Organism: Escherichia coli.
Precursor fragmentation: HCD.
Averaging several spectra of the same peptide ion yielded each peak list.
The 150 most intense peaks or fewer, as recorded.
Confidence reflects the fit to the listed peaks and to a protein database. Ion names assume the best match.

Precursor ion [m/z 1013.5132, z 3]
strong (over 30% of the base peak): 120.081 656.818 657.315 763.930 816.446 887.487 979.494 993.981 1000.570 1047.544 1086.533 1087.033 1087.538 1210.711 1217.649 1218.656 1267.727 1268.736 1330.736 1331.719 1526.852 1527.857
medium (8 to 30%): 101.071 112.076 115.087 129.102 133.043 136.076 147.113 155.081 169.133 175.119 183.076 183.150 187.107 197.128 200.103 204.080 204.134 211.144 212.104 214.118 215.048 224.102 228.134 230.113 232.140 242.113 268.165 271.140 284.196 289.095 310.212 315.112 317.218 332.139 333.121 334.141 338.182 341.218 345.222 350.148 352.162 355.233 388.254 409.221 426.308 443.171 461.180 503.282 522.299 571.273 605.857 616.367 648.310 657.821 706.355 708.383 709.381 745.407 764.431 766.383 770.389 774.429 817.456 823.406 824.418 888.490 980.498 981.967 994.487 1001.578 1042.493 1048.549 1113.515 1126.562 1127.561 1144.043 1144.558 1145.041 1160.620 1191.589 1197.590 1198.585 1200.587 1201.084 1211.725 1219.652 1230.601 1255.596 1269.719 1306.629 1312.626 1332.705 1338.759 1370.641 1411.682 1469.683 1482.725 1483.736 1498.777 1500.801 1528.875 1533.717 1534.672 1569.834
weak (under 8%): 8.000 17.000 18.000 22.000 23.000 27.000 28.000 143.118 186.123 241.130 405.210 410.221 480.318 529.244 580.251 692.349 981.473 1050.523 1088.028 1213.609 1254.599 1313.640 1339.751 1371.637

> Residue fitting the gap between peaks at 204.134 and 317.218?
The interval measures 113.084 and matches leucine or isoleucine (L/I), residue mass 113.084.

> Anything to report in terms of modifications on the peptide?
Yes. What should be reported: malonylation on K10 and carbamidomethylation on C16.

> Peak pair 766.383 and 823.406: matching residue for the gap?
Observed 57.023, residue mass 57.021, matched to glycine (G).

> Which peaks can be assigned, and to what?
y1 147.11 | y2 204.13 | y3 317.22 | y4 388.25 | y5 503.28 | y6 616.37 | y7 745.41 | y8 816.45 | y9 887.49 | y10 1000.57 | y12 1210.71 | y12^2 605.86 | y13 1267.73 | y14 1338.76 | y15 1498.78 | y16 1569.83 | b2 200.10 | b3 271.14 | b8 766.38 | b9 823.41 | b12 1255.60 | b13 1370.64 | b14 1469.68 | y1-H2O 129.10 | y2-H2O 186.12 | y2-NH3 187.11 | y24-NH3^2 1213.61 | b2-NH3 183.08 | int(GIG) 228.13 | int(GPL) 268.17 | int(C(+57.02)AG) 289.10 | int(FAD) 334.14 | int(THGI) 409.22 | Q immonium 101.07 | F immonium 120.08 | C(cam) immonium 133.04 | int(THGI) M+1 410.22 | y8 M+1 817.46 | b9 M+1 824.42 | y9 M+1 888.49 | y10 M+1 1001.58 | y12 M+1 1211.73 | y13 M+1 1268.74 | y13 M+2 1269.72 | y14 M+1 1339.75 | b13 M+1 1371.64

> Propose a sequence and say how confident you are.
- AQASTHGIGK(+86.00)FADVAC(+57.02)AGPLLAAELDALGK	0.99

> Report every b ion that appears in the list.
b2, b3, b8, b9, b12, b13 and b14.

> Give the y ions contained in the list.
y1, y2, y3, y4, y5, y6, y7, y8, y9, y10, y12, y13, y14, y15 and y16.